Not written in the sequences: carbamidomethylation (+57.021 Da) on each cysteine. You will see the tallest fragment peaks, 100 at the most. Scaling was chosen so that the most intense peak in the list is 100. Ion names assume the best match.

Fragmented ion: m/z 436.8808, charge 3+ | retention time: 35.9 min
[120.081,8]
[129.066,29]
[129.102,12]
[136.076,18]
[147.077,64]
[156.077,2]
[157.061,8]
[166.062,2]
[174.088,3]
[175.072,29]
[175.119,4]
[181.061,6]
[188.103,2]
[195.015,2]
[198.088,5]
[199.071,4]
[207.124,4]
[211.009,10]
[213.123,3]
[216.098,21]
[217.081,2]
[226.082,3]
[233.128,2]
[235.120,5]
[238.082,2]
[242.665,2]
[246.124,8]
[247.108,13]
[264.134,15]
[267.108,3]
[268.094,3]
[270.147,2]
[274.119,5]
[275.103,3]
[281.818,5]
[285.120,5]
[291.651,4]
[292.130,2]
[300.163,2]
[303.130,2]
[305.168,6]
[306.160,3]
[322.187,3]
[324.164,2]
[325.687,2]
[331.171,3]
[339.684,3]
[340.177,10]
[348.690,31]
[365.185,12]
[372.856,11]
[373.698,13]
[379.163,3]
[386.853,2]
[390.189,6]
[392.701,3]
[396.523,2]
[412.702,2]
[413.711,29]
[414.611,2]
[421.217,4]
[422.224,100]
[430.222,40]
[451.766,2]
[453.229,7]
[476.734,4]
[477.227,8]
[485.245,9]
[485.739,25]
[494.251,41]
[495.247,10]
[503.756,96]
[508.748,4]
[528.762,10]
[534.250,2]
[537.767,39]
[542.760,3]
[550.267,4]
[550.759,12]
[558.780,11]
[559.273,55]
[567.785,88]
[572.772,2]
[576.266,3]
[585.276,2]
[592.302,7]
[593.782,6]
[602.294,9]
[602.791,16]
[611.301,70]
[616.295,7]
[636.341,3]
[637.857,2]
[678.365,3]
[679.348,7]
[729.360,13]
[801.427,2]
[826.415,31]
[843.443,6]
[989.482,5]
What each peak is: y2 322.187; y3 453.229; y4^2 305.168; y5^2 373.698; y6 843.443; y6^2 422.224; y7^2 503.756; y8^2 567.785; y9^2 611.301; b2 175.072; b3 303.130; y4-17 592.302; y5-17 729.360; y5-17^2 365.185; y6-17 826.415; y6-17^2 413.711; y7-17 989.482; y7-17^2 495.247; y8-17^2 559.273; y9-18^2 602.294; y9-17^2 602.791; b2-18 157.061; b3-18 285.120; a2 147.077; SQ-28 internal 188.103; SQ-18 internal 198.088; PH-28 internal 207.124; SQ internal 216.098; PH internal 235.120; QY-28 internal 264.134; QY internal 292.130; SQY internal 379.163; PHRMR internal 678.365; Imm-F 120.081; Imm-Y 136.076
Assignment: SSQYPHRMRF 99%
Monoisotopic mass: 1307.6193 Da
Error: +1.0 ppm
Intensity explained: 62%
Bonds covered: 8 of 9
Protein match: Large ribosomal subunit protein eL6 (LOC113503104, A0A7E5WJ27)
Location: 263-272
Order not fixed by the main ion series: R9-F10

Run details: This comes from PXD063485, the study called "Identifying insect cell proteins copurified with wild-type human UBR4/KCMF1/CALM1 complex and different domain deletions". Species sampled: Trichoplusia ni. Cleaved with Asp-N. Measured on Orbitrap Exploris 480 (HCD).